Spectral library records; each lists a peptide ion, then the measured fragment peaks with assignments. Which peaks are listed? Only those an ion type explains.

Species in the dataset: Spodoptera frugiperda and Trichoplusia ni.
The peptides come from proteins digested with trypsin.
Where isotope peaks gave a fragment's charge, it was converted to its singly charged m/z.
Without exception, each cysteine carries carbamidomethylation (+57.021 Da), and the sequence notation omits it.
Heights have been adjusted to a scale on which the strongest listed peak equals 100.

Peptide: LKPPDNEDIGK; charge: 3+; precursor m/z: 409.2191
129.10 <100> "y1-H2O"
130.09 <11> "y1-NH3"
147.11 <21> "y1"
204.13 <47> "y2"
242.19 <7> "b2"
310.14 <10> "int(PPD)"
317.22 <28> "y3"
432.25 <6> "y4"
444.21 <6> "y8++"
492.73 <32> "y9++"
668.25 <22> "int(PPDNED)"
675.33 <6> "y6"
887.41 <25> "y8"
Conf.: 0.99

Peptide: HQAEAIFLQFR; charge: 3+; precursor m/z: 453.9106
120.08 <59> "imm. F"
158.09 <5> "y1-NH3"
175.12 <13> "y1"
233.17 <16> "int(IF-CO)"
249.10 <5> "b2-NH3"
261.16 <5> "int(IF)"
266.13 <25> "b2"
322.19 <11> "y2"
337.16 <7> "b3"
433.22 <4> "y3-NH3"
450.25 <56> "y3"
466.21 <27> "b4"
509.25 <7> "a5"
537.24 <86> "b5"
563.33 <69> "y4"
650.33 <36> "b6"
710.40 <100> "y5"
797.40 <7> "b7"
Conf.: 0.99

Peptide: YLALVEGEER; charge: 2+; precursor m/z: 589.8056
136.08 <46> "imm. Y"
175.12 <9> "y1"
185.13 <5> "int(LA)"
249.16 <57> "a2"
277.16 <31> "b2"
348.19 <32> "b3"
490.22 <10> "y4"
619.26 <14> "y5"
718.34 <48> "y6"
831.42 <30> "y7"
902.46 <100> "y8"
Conf.: 0.99